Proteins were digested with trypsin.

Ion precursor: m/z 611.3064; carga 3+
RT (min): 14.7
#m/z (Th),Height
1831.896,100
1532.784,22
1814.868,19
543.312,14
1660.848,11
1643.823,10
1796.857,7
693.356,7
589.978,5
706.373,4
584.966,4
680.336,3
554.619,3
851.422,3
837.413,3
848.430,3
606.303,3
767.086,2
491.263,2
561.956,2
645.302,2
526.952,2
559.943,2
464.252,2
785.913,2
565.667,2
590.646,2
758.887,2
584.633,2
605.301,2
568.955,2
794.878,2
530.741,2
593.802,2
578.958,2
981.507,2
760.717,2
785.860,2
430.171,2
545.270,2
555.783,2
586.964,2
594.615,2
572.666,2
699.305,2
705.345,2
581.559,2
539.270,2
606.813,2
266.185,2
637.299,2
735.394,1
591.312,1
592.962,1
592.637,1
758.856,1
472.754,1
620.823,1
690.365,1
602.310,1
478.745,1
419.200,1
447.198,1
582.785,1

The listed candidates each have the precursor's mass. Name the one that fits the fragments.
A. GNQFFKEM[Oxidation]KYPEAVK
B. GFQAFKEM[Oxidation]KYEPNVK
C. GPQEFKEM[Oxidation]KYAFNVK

A
Ion matches (b and y): 10 for A, 0 for B and 0 for C.

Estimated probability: 0.99
Matched peaks: 419.200 [a4], 430.171 [b4-NH3], 447.198 [b4], 491.263 [y8²⁺], 543.312 [y5], 555.783 [y9²⁺], 605.301 [prec-H2O³⁺], 645.302 [b10²⁺], 693.356 [y11²⁺], 705.345 [b6-NH3], 706.373 [y6], 981.507 [y8], 1532.784 [y12], 1643.823 [y13-NH3], 1660.848 [y13], 1831.896 [prec]